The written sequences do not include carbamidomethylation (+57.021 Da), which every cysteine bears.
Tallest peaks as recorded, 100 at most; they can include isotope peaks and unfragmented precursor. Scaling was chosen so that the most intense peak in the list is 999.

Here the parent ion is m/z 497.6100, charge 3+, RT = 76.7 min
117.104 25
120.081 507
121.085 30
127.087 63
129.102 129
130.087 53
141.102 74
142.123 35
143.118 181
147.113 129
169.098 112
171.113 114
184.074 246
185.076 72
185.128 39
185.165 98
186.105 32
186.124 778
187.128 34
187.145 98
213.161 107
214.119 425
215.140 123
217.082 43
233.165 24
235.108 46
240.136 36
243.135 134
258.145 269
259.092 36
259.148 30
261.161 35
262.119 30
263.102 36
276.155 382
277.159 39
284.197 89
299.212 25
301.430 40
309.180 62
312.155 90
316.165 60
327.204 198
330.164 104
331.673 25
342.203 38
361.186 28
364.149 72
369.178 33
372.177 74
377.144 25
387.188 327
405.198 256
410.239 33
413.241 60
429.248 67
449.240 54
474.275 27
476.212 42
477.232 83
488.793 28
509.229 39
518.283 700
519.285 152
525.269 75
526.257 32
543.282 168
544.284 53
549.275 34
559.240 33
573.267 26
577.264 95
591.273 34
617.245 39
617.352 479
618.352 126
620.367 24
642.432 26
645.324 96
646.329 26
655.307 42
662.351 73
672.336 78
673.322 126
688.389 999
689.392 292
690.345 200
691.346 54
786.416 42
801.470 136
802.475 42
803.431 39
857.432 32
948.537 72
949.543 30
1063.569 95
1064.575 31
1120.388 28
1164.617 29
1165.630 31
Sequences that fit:
* NVLTDFLAVLEEK: 0.99
Chemical formula: C68H111N15O22
Calculated mass: 1489.8028 Da
Precursor mass error: +3.6 ppm
Matched intensity: 84%
From protein: Receptor expression-enhancing protein (zgc:101744, B0S784)
Order not shown by the fragments: N1-V2
Peak assignments: 147.113: y1; 276.155: y2; 405.198: y3; 518.283: y4; 617.352: y5; 309.180: y5(2+); 688.389: y6; 801.470: y7; 948.537: y8; 1063.569: y9; 1164.617: y10; 214.119: b2; 327.204: b3; 543.282: b5; 690.345: b6; 803.431: b7; 129.102: y1-18; 130.087: y1-17; 258.145: y2-18; 387.188: y3-18; 410.239: b4-18; 525.269: b5-18; 526.257: b5-17; 672.336: b6-18; 673.322: b6-17; 186.124: a2; 299.212: a3; 662.351: a6; 143.118: internal-AV-28; 171.113: internal-AV; 185.128: internal-LA; 185.165: internal-VL-28; 187.145: internal-LT-28; 213.161: internal-VL; 215.140: internal-LT; 217.082: internal-TD; 233.165: internal-FL-28; 235.108: internal-DF-28; 243.135: internal-LE; 259.092: internal-EE; 261.161: internal-FL; 263.102: internal-DF; 284.197: internal-LAV; 312.155: internal-LTD-18; 330.164: internal-LTD; 342.203: internal-VLE; 364.149: internal-TDF; 372.177: internal-LEE; 413.241: internal-AVLE; 477.232: internal-LTDF; 120.081: imm. F; 121.085: imm. F M+1; 187.128: a2 M+1; 259.148: y2-18 M+1; 277.159: y2 M+1; 519.285: y4 M+1; 544.284: b5 M+1; 618.352: y5 M+1; 689.392: y6 M+1; 691.346: b6 M+1; 802.475: y7 M+1; 949.543: y8 M+1; 1064.575: y9 M+1; 1165.630: y10 M+1

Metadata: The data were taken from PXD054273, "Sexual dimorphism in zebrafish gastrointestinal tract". The sample comes from Danio rerio. Experimental condition: material: gastrointestinal tract. The peptides come from proteins digested with trypsin. How were the spectra acquired? On Q Exactive HF, using HCD.